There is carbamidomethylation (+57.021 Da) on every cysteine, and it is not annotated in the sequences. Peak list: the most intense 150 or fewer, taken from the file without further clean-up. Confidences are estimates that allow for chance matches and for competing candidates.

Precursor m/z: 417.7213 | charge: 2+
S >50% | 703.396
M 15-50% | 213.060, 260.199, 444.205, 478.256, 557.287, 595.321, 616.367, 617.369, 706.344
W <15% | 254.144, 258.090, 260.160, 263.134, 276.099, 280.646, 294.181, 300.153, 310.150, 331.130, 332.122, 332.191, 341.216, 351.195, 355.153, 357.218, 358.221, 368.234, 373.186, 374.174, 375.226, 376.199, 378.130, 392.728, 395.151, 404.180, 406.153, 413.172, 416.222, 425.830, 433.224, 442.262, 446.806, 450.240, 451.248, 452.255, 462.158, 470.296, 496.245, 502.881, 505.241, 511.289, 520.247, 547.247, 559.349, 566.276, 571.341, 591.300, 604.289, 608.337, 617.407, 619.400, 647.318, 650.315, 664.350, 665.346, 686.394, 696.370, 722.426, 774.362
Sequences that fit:
1) MSGALDLK | 0.98
Molecular formula: C35H63N9O12S; Precursor error: -4.4 ppm; Cleavages seen: 5 of 7; Neutral mass: 833.428 Da; Residues the ladder does not order: A4-L5, L7-K8
Annotation: y2 (260.199); y3 (375.226); y5 (559.349); y6 (616.367); y7 (703.396); b3 (276.099); y3-18 (357.218); y4-18 (470.296); b3-18 (258.090); y6 isotope (617.369)

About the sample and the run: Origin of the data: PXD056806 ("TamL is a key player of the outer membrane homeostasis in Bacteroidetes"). The specimen is from Flavobacterium johnsoniae. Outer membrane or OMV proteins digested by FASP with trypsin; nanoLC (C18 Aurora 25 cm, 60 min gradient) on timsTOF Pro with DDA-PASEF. Sample details: medium: CYE medium. The digest was prepared with trypsin. Measured on timsTOF Pro.